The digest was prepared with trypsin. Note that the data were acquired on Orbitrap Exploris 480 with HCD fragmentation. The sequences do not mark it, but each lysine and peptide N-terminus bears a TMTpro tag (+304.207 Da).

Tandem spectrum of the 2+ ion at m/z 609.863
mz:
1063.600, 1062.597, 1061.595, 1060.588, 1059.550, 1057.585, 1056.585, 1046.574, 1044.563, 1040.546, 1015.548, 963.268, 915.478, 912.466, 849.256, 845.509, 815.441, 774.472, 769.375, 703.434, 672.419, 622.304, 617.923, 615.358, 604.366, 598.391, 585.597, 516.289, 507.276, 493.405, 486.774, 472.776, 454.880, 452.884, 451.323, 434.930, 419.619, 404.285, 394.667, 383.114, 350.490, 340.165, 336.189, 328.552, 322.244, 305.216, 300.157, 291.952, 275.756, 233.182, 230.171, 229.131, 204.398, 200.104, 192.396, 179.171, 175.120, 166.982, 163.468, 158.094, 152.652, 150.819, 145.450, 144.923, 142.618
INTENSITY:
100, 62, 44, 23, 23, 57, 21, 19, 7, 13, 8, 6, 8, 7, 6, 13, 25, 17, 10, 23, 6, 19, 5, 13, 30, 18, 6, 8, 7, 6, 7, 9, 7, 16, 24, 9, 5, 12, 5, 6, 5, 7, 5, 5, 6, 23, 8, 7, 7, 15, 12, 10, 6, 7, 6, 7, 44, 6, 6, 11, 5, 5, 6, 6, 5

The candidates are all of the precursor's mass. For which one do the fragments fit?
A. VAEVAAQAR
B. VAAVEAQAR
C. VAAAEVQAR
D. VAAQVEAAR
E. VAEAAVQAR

The answer is A, VAEVAAQAR.

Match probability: 0.99
Fragment matches:
mz,ion
175.120,y1
516.289,y5
615.358,y6
815.441,y8
404.285,b1
604.366,b3
703.434,b4
774.472,b5
845.509,b6
158.094,y1-NH3
229.131,y2-NH3
300.157,internal-AEV
305.216,whole tag